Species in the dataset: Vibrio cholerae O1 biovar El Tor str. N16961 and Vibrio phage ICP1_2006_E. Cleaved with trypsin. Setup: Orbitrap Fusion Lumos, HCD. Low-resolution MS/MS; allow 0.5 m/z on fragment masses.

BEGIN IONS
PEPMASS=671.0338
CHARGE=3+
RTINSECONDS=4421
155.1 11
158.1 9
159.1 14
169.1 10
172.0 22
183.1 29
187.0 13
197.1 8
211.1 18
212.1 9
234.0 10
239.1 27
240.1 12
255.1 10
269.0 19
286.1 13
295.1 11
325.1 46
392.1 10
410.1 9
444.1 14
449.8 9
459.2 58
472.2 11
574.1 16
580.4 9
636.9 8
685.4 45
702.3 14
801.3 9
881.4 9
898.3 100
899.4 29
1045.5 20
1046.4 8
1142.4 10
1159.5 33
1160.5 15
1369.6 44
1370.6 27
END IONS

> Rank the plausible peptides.
* GNNASVVPINFPVKDGINR (very strong)

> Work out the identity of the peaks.
y8: 898.3
y4: 459.2
y12++: 685.4
y12: 1369.6
y10: 1159.5
y8 M+1: 899.4
y12 M+1: 1370.6
b2: 172.0
y9: 1045.5
b3-NH3: 269.0
y5: 574.1
y10 M+1: 1160.5
y6: 702.3
b5: 444.1
b3: 286.1
b2-NH3: 155.1
y10-NH3: 1142.4
y7: 801.3
y8-NH3: 881.4
y10++: 580.4
y8++: 449.8
y1-NH3: 158.1
y9 M+1: 1046.4
y11++: 636.9

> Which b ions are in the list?
b2, b3 and b5.

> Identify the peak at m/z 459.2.
The peak at m/z 459.2 is the ion y4, which here means the last 4 residues (GINR), charge 1+.

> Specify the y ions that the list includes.
y4, y5, y6, y7, y8, y9, y10, y11 and y12.

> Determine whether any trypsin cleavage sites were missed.
After K14; 1 in total.